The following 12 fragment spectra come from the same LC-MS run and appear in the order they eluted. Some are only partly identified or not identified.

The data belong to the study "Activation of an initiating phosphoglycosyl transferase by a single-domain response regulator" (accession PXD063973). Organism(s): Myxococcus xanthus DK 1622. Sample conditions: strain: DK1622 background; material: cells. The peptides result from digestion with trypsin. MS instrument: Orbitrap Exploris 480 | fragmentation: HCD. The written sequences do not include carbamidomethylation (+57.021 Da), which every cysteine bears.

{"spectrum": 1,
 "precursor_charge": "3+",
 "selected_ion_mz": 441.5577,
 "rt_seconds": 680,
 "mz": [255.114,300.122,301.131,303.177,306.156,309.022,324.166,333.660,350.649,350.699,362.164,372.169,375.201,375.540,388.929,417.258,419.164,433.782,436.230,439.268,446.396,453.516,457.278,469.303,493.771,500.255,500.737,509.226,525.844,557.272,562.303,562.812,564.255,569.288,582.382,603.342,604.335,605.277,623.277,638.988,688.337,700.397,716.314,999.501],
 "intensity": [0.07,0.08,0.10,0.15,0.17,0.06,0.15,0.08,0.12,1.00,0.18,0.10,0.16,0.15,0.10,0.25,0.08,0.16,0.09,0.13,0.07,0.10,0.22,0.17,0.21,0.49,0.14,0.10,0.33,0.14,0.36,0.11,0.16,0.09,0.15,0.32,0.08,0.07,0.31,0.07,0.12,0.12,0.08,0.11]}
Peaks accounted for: 417.258 y3 +NKR, 603.342 y4 +W, 700.397 y5 +P, 350.699 y5^2, 999.501 y8 +PSD, 500.255 y8^2, 324.166 b3 +VSH, 623.277 b6 +PSD, 306.156 b3-H2O, 300.122 internal PSD
Putative peptide: VSHPSDPWNKR (0.75); something else (0.25)

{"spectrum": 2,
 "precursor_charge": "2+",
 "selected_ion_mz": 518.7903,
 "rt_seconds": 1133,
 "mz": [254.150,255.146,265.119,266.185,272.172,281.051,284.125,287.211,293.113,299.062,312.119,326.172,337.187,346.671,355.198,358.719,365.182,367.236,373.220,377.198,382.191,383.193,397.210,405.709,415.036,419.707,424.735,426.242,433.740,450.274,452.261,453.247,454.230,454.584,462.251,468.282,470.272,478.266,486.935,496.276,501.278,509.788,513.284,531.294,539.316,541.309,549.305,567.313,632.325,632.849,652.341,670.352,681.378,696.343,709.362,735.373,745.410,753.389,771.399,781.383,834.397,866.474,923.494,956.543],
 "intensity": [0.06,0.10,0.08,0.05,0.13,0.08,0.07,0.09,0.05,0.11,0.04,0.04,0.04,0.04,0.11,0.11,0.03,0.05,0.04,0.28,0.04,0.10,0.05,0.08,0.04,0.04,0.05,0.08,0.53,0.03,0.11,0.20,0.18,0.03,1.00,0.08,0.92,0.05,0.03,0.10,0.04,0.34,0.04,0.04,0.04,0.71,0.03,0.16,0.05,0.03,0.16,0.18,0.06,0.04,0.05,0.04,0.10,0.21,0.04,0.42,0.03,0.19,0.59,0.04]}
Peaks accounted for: 272.172 y2 +PR, 373.220 y3 +T, 470.272 y4 +P, 541.309 y5 +A, 670.352 y6 +E, 753.389 y7 +T(-h2o), 377.198 y7^2, 866.474 y8 +L, 433.740 y8^2, 923.494 y9 +G, 462.251 y9^2, 367.236 b4, 496.276 b5 +E, 567.313 b6 +A, 255.146 y2-NH3, 452.261 y4-H2O, 453.247 y4-NH3, 652.341 y6-H2O, 735.373 y7-H2O, 424.735 y8-H2O^2, 266.185 b3-H2O, 478.266 b5-H2O, 549.305 b6-H2O, 468.282 a5, 539.316 a6, 509.788 precursor-H2O^2, 254.150 internal GLT(-h2o), 284.125 internal T(-h2o)EA, 326.172 internal LT(-h2o)E, 383.193 internal GLT(-h2o)E, 397.210 internal LT(-h2o)EA
Putative peptide: LGLT(-h2o)EAPTPR (0.85); something else (0.15)
PTMs: dehydration on T4; Chemical formula: C46H77N13O14; Calculated mass: 1035.5713 Da; Share of listed intensity explained: 74%; Taxon: Myxococcus xanthus

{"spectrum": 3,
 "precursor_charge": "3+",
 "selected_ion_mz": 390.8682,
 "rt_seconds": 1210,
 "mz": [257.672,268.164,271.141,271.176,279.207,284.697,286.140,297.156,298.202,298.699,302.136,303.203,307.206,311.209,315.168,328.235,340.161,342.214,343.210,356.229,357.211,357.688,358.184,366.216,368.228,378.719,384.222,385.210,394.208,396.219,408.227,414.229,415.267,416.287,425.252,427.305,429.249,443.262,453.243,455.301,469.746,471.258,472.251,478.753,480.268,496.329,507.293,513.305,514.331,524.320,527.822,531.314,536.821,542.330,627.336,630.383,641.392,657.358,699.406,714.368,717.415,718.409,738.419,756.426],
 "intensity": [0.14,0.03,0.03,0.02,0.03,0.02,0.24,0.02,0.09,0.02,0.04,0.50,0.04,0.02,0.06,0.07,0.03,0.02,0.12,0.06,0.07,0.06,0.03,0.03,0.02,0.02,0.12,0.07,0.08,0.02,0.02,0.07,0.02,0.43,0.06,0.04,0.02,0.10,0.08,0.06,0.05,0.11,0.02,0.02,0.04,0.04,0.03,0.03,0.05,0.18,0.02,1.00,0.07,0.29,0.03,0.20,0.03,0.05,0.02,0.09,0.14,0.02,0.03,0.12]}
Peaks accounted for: 343.210 y3 +PAR, 480.268 y4 +H, 627.336 y5 +F, 714.368 y6 +S, 357.688 y6^2, 414.229 y7^2 +I, 478.753 y8^2 +E, 469.746 y8-H2O^2
Putative peptide: DVEISFHPAR (0.85); something else (0.15)
PTMs: none; Chemical formula: C52H79N15O16; Calculated mass: 1169.5829 Da; Share of listed intensity explained: 8%; Taxon: Myxococcus xanthus

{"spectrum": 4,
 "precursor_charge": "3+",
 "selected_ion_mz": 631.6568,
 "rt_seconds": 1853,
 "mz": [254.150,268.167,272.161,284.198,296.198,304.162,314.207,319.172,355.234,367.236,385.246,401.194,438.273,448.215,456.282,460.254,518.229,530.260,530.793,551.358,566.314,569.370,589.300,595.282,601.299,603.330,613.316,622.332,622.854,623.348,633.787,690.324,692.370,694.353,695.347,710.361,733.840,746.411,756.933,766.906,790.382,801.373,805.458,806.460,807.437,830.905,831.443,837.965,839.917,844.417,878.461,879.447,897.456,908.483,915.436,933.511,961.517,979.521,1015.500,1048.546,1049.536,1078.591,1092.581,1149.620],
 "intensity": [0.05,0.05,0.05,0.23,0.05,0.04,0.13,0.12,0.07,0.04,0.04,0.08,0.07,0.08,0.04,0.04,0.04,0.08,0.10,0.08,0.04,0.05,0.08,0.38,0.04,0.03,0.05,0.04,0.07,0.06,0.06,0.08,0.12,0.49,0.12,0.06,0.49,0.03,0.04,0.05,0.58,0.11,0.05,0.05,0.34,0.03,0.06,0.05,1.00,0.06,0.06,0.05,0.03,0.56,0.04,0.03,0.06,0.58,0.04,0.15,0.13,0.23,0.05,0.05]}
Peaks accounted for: 460.254 y4, 589.300 y5 +E, 801.373 y7 +PD, 401.194 y7^2, 633.787 y12^2, 690.324 y13^2 +L, 733.840 y14^2 +S, 790.382 y15^2 +I, 839.917 y16^2 +V, 314.207 b3 +TLV, 1092.581 b11, 830.905 y16-H2O^2, 296.198 b3-H2O, 254.150 internal LSA-H2O, 272.161 internal LSA
Putative peptide: TLVISLSAVGEPDEEGVR, carrying a sodium ion in place of a proton (+21.982 Da) at an undetermined site (0.35); something else (0.65)

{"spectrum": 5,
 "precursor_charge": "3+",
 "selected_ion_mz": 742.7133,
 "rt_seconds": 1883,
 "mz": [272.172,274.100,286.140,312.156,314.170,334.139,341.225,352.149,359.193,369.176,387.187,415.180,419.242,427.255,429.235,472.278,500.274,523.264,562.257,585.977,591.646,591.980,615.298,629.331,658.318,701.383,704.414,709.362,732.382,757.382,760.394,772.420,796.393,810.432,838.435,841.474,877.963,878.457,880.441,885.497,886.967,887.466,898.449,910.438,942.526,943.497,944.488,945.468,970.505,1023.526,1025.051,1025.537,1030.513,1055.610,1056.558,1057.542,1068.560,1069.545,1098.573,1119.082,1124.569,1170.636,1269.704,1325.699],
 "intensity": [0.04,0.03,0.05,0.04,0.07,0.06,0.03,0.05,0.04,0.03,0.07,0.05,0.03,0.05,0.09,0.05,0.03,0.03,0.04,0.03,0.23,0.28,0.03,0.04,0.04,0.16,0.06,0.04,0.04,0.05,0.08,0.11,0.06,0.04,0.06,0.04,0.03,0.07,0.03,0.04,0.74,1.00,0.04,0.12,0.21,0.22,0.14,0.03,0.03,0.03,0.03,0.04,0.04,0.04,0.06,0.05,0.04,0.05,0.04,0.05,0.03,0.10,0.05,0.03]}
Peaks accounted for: 523.264 y4, 709.362 y6 +SV, 796.393 y7 +S, 910.438 y8 +N, 1023.526 y9 +L, 1124.569 y10 +T, 810.432 b8-H2O
Putative peptide: LLTSANDICLTLNSSVNAYR isolated at M+1 (0.45); ILTSANDICLTLNSSVNAYR isolated at M+1 (0.45)
Leucine and isoleucine cannot be told apart here.

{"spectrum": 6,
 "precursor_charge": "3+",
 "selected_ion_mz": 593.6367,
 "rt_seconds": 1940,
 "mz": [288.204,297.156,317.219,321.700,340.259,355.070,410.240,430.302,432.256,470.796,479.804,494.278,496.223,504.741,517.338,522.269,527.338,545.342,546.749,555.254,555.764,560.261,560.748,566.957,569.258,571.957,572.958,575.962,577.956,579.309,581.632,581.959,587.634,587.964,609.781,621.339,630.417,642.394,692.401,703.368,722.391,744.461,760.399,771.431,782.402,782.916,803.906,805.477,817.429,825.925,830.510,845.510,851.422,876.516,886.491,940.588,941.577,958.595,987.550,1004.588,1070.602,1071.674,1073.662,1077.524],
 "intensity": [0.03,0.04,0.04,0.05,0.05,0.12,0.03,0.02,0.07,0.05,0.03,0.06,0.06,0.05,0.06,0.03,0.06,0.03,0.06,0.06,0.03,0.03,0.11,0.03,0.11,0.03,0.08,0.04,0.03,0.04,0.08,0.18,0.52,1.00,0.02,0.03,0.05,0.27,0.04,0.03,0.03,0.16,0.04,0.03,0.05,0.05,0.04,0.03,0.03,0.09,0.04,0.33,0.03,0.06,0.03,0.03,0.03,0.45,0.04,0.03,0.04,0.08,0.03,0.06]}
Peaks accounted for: 288.204 y2 +LR, 432.256 y4 +GS, 545.342 y5 +I, 642.394 y6 +P, 321.700 y6^2, 771.431 y7 +E, 703.368 y13^2, 782.402 y15^2 +GT, 825.925 y16^2 +S, 527.338 y5-H2O, 587.634 precursor-H2O^3, 587.964 precursor-NH3^3
Putative peptide: QSGTLLALGEEPIGSLR + a calcium ion in place of two protons (+37.947 Da) (site open) (0.90)
Taxon: Myxococcus xanthus

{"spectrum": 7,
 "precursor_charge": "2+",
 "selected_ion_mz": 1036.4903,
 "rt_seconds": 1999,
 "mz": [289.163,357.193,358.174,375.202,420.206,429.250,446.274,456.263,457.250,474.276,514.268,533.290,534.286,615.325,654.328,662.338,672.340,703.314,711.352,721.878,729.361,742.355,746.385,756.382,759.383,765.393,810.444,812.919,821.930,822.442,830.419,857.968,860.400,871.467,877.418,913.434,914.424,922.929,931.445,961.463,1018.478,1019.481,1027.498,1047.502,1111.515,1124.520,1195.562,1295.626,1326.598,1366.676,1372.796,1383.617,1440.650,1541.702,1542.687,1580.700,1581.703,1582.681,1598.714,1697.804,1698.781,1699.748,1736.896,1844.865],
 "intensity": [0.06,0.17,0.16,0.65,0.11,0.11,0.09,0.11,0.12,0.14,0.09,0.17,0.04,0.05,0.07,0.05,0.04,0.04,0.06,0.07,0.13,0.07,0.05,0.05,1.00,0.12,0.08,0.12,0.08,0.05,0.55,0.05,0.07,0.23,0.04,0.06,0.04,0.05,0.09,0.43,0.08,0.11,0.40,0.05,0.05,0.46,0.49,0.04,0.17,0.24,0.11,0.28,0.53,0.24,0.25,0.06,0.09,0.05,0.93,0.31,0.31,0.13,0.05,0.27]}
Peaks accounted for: 289.163 y2 +NR, 420.206 y3 +M, 533.290 y4 +L, 662.338 y5 +E, 759.383 y6 +P, 830.419 y7 +A, 961.463 y8 +M, 1124.520 y9 +Y, 1195.562 y10 +A, 1326.598 y11 +M, 1383.617 y12 +G, 1440.650 y13 +G, 1541.702 y14 +T, 1598.714 y15 +G, 1697.804 y16 +V, 1844.865 y17 +F, 922.929 y17^2, 375.202 b3 +QVF, 474.276 b4 +V, 746.385 b8, 877.418 b9 +M, 1111.515 b11 +AY, 742.355 y6-NH3, 1580.700 y15-H2O, 1581.703 y15-NH3, 914.424 y17-NH3^2, 357.193 b3-H2O, 358.174 b3-NH3, 456.263 b4-H2O, 457.250 b4-NH3, 514.268 b5-NH3, 615.325 b6-NH3, 672.340 b7-NH3, 729.361 b8-NH3, 860.400 b9-NH3, 931.445 b10-NH3, 446.274 a4, 1027.498 precursor-H2O^2
Putative peptide: QVFVGTGGMAYMAPELMNR (0.99)
PTMs: none; Chemical formula: C90H142N24O26S3; Calculated mass: 2070.9689 Da; Share of listed intensity explained: 77%; Taxon: Myxococcus xanthus

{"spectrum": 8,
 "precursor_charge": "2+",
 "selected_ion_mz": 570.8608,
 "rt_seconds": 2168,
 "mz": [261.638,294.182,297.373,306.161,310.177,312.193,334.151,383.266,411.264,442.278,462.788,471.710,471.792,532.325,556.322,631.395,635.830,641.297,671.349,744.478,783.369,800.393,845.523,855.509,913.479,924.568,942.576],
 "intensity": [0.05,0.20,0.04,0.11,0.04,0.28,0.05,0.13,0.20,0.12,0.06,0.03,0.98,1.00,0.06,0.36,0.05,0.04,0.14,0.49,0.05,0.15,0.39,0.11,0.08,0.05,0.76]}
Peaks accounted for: 532.325 y4, 631.395 y5 +V, 744.478 y6 +L, 845.523 y7 +T, 942.576 y8 +P, 471.792 y8^2, 924.568 y8-H2O, 462.788 y8-H2O^2, 294.182 internal PTL-H2O, 312.193 internal PTL
Putative peptide: VVPTLVPLFR (0.99)
PTMs: none; Chemical formula: C56H93N13O12; Calculated mass: 1139.7067 Da; Share of listed intensity explained: 76%; Taxon: Myxococcus xanthus

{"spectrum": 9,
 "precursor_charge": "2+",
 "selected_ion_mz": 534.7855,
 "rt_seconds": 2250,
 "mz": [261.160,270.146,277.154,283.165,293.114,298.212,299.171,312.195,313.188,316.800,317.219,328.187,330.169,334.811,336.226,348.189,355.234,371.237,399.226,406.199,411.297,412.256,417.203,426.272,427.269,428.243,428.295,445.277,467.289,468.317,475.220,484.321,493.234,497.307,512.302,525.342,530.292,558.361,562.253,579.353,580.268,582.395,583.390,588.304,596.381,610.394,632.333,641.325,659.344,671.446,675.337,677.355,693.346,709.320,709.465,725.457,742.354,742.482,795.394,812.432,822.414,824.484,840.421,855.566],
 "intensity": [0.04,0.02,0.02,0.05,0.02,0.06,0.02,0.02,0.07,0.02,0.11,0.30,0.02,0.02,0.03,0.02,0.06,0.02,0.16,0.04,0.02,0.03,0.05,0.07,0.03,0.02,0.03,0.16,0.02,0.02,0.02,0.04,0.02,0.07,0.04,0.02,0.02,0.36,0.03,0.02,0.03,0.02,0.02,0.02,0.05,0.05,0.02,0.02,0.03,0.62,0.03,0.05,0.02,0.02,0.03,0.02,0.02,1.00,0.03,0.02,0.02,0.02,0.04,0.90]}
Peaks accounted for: 261.160 b2 +LF, 348.189 b3 +S, 677.355 b6 +SLE, 840.421 b7 +Y, 530.292 b5-H2O, 659.344 b6-H2O, 822.414 b7-H2O
Putative peptide: LFSSLEYLP (0.40); something else (0.60)

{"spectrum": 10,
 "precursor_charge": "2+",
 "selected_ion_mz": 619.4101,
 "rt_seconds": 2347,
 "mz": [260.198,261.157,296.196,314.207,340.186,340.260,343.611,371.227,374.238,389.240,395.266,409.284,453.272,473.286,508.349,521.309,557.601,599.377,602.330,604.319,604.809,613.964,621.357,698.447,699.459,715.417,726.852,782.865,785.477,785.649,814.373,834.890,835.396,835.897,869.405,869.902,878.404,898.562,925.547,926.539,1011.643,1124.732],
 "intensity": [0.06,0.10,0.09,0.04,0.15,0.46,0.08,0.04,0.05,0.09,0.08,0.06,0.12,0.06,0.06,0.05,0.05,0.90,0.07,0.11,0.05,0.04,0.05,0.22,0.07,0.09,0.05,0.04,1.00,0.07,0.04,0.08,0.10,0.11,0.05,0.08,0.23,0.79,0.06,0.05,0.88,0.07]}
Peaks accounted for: 898.562 y9, 1011.643 y10 +L, 1124.732 y11 +L, 340.260 b3 +LLL, 599.377 b6 +AST, 395.266 y4-H2O
Putative peptide: LLLASTLLPLLA (0.55); something else (0.45)

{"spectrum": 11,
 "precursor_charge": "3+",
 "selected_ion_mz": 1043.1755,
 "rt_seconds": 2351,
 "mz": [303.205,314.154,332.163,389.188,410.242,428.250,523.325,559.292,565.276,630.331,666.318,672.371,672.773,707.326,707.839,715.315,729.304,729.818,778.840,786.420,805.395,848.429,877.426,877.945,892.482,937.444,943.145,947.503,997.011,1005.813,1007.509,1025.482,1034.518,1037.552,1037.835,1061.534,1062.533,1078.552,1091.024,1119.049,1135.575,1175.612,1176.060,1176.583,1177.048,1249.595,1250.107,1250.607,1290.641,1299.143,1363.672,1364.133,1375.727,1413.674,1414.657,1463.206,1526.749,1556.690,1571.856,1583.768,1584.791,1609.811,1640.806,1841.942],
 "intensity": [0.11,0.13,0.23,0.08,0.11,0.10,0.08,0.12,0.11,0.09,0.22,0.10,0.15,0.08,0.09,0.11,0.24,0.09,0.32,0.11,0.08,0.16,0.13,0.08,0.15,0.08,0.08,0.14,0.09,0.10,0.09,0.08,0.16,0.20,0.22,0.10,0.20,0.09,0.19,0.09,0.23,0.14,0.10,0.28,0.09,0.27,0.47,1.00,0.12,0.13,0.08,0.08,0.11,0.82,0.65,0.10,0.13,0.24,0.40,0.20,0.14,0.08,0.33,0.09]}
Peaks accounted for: 303.205 y3 +VGK, 848.429 y8, 947.503 y9 +V, 1062.533 y10 +D, 1175.612 y11 +I, 1375.727 y13 +TV, 1571.856 y15 +PV, 786.420 y15^2, 1061.534 y20^2, 1119.049 y21^2 +D, 1176.060 y22^2 +N, 1249.595 y23^2 +F, 1299.143 y24^2 +V, 1413.674 y26^2 +TQ, 630.331 b6, 1556.690 b14, 1290.641 y24-NH3^2, 1250.107 y23^2 M+1, 1250.607 y23^2 M+2
Putative peptide: IGMTQVFNDEGNLVPVTVIDVGTCQVVGK + a calcium ion in place of two protons (+37.947 Da) (site open) (0.40); something else (0.60)

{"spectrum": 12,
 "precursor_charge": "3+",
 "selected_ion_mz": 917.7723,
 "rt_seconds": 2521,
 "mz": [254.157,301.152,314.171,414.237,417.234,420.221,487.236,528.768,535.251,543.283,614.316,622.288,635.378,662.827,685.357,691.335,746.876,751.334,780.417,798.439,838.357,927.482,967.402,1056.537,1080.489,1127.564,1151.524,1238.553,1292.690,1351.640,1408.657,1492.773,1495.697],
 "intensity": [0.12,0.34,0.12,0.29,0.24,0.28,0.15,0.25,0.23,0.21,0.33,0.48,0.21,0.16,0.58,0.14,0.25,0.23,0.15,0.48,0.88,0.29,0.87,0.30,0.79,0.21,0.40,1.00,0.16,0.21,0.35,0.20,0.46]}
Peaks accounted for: 420.221 y3 +WSK, 535.251 y4 +D, 622.288 y5 +S, 751.334 y6 +E, 838.357 y7 +S, 967.402 y8 +E, 1080.489 y9 +L, 1151.524 y10 +A, 1238.553 y11 +S, 1351.640 y12 +L, 1408.657 y13 +G, 1495.697 y14 +S, 301.152 b3 +TAQ, 414.237 b4 +L, 543.283 b5 +E, 614.316 b6 +A, 685.357 b7 +A, 798.439 b8 +L, 927.482 b9 +E, 1056.537 b10 +E, 1127.564 b11 +A, 780.417 b8-H2O, 314.171 internal LEA
Putative peptide: TAQLEAALEEAQSGLSALESESDWSK isolated at M+1 (0.99)
PTMs: none; Chemical formula: C116H184N30O47; Calculated mass: 2749.2930 Da; Share of listed intensity explained: 83%; Taxon: Myxococcus xanthus